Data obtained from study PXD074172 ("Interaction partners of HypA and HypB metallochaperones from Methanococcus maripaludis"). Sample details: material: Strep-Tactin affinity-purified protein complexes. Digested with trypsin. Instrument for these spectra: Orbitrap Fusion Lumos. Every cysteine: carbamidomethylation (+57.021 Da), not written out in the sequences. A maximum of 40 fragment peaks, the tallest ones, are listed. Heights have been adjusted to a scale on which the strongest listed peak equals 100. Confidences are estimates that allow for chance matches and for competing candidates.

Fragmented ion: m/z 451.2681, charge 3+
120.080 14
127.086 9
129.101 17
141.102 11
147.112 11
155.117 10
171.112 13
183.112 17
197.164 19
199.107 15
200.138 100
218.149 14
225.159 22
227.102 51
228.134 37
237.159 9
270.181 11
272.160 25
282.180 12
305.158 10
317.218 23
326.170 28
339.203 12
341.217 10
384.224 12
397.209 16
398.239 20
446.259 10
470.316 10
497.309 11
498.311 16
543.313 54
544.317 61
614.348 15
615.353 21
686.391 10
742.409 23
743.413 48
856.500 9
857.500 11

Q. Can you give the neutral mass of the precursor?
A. Result 1350.782 Da; calc: (m/z − 1.00728) × 3.

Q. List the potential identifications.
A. NIIGVIGAAPEVAK
Certainty: confident

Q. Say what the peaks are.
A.
129.101	y1-18
147.112	y1
171.112	int(IG)
199.107	int(PE-28)
200.138	a2
218.149	y2
227.102	int(PE)
228.134	b2
270.181	int(IGV)
272.160	y5^2
317.218	y3
326.170	int(PEV)
341.217	b3
397.209	int(APEV)
398.239	b4
446.259	y4
497.309	b5
543.313	y5
614.348	y6
742.409	y8

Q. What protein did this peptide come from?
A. F420-non-reducing hydrogenase large subunit (HNP85_001409, A0A7J9NQH2), residues 128 to 141; number of other genes with the same peptide: 6.

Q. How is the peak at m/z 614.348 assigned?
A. The signal at m/z 614.348 is annotated y6: the last 6 residues (APEVAK), charge 1+.

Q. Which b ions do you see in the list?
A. b2, b3, b4 and b5.

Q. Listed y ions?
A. y1, y2, y3, y4, y5, y6 and y8.